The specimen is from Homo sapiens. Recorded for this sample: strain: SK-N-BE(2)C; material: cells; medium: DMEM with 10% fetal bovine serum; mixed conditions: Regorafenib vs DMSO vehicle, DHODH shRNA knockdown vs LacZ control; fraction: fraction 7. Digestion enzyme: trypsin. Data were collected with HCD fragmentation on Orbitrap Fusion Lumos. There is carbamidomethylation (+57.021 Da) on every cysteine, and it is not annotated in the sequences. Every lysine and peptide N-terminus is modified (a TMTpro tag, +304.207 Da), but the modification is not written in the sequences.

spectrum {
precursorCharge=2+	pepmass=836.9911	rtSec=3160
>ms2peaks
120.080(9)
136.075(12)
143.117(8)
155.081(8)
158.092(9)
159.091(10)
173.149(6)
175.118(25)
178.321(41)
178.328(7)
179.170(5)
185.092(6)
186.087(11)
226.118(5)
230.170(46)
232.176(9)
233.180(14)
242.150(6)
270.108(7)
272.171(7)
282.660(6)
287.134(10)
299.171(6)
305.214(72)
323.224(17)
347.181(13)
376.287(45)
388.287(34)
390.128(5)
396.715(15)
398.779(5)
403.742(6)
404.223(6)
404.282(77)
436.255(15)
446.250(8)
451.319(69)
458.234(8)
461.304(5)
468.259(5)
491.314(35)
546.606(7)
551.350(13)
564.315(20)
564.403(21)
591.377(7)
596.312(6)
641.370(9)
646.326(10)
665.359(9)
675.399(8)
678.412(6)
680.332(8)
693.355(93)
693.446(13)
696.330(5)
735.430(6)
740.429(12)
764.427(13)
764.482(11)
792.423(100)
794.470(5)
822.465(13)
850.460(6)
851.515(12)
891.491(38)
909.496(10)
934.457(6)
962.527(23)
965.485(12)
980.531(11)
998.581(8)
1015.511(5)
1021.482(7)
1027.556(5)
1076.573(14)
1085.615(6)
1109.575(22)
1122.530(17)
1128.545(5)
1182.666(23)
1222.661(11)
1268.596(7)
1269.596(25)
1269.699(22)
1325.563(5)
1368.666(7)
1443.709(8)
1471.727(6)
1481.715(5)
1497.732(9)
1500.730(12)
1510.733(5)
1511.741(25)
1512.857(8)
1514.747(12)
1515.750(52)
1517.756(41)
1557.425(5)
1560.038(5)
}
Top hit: VSPSFSAELK
Conf.: confident
Mods: only the fixed ones
Precursor error: -1.0 ppm
Organism: Homo sapiens
Measured neutral mass: 1671.968 Da
Residues the ladder does not order: none
Ions assigned: 120.080 -> immonium F, 305.214 -> whole tag, 376.287 -> a1, 404.282 -> b1, 451.319 -> y1, 491.314 -> b2, 564.403 -> y2, 675.399 -> b4, 693.446 -> y3, 764.482 -> y4, 794.470 -> a5, 822.465 -> b5, 851.515 -> y5, 891.491 -> b6-18, 909.496 -> b6, 962.527 -> b7-18, 980.531 -> b7, 998.581 -> y6, 1085.615 -> y7, 1109.575 -> b8, 1182.666 -> y8, 1222.661 -> b9, 1269.699 -> y9